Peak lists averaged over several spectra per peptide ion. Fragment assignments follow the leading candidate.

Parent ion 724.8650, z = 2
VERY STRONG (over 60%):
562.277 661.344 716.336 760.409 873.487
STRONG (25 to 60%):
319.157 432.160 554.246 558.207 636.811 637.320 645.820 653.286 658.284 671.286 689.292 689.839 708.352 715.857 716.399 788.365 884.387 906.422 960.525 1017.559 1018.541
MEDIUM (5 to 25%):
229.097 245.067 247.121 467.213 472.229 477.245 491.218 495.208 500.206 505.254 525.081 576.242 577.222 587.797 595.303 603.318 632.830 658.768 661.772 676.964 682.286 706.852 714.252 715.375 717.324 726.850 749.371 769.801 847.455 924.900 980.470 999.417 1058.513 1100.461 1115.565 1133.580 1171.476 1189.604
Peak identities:
y3	319.157
b5	432.160
y5	505.254
b7-H2O	558.207
y6	562.277
y13++	595.303
y14-H2O++	636.811
y14-NH3++	637.320
y14++	645.820
y7	661.344
b8-H2O	671.286
b8	689.292
precursor-H2O++	715.857
precursor-NH3++	716.336
y8	760.409
b9	788.365
y9	873.487
y10	960.525
y11	1017.559
y12-NH3	1115.565
y13	1189.604
Sequences that fit:
- ASTGDGSIVVGSVDGK [very strong, 99%]
Elemental formula: C59H101N17O25
Calculated monoisotopic mass: 1447.7155 Da
Intensity explained: 51%
Bonds covered: 10 of 15
Residues the ladder does not order: A1-S2, G4-D5, S12-V13, D14-K16

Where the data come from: The sample under study is from Zea mays. Fragmentation | CID.